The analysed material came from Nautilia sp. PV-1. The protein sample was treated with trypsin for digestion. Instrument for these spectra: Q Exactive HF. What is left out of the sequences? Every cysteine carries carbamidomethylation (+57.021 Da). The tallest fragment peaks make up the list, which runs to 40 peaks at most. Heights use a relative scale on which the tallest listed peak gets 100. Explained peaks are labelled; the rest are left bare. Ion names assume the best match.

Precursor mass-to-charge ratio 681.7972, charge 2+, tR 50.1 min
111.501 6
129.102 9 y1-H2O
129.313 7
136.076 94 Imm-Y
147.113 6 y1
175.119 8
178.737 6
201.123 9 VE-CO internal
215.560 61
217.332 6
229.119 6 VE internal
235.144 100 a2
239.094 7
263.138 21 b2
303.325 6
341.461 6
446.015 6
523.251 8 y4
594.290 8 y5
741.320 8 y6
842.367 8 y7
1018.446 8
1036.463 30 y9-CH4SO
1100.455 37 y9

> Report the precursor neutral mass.
A neutral mass of 1361.580 Da follows from (m/z − 1.00728) × 2.

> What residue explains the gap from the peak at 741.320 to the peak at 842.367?
The gap is 101.047, which matches threonine (T), residue mass 101.048.

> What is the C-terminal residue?
Lysine [K].

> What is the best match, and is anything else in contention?
YVEETM(+15.99)ADFNK, probability 0.99

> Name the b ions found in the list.
b2.

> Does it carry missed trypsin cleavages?
No missed sites.

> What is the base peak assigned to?
mz=235.144; ion=a2; description=the first 2 residues (YV), charge 1+, minus CO

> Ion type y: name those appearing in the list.
y1, y4, y5, y6, y7 and y9.